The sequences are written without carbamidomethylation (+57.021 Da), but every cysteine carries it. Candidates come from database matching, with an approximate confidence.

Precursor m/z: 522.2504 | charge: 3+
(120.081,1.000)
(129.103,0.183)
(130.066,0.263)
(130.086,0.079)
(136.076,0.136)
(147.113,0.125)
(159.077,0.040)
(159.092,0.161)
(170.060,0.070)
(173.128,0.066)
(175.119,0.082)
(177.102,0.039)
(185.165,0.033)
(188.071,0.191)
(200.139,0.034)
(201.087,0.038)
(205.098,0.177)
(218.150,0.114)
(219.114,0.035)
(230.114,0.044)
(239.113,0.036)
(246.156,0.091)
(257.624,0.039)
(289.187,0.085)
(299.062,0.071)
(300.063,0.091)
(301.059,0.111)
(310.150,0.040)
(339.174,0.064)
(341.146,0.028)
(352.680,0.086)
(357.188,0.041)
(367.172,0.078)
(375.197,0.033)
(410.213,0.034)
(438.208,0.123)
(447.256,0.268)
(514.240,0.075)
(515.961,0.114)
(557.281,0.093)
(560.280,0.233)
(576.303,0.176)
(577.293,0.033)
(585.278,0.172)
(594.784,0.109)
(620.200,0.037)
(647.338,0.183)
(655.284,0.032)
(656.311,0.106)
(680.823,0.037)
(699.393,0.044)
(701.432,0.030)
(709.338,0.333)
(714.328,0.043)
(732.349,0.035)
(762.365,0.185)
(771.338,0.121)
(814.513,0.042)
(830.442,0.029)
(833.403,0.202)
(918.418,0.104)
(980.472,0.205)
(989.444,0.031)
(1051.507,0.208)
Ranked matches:
- FGATHAFADAESAAAK (prob. 0.99)
Modified residues: none | Calculated mass: 1563.7318 Da | Matched intensity: 64% | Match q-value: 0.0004 | Order taken from the database: A3-T4, S12-A13
Fragment assignments:
m/z 147.113: y1
m/z 218.150: y2
m/z 289.187: y3
m/z 447.256: y5
m/z 576.303: y6
m/z 647.338: y7
m/z 762.365: y8
m/z 833.403: y9
m/z 980.472: y10
m/z 1051.507: y11
m/z 594.784: y12^2+
m/z 680.823: y14^2+
m/z 709.338: y15^2+
m/z 205.098: b2
m/z 514.240: b5
m/z 257.624: b5^2+
m/z 585.278: b6
m/z 732.349: b7
m/z 918.418: b9
m/z 989.444: b10
m/z 129.103: y1-18
m/z 130.086: y1-17
m/z 200.139: y2-18
m/z 714.328: b7-18
m/z 177.102: a2
m/z 557.281: a6
m/z 159.077: int. SA
m/z 201.087: int. AE
m/z 219.114: int. AF
m/z 230.114: int. GAT
m/z 239.113: int. TH
m/z 310.150: int. ATH
m/z 367.172: int. GATH
m/z 120.081: imm F

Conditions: The digest was prepared with trypsin. Data were collected with HCD fragmentation on Q Exactive.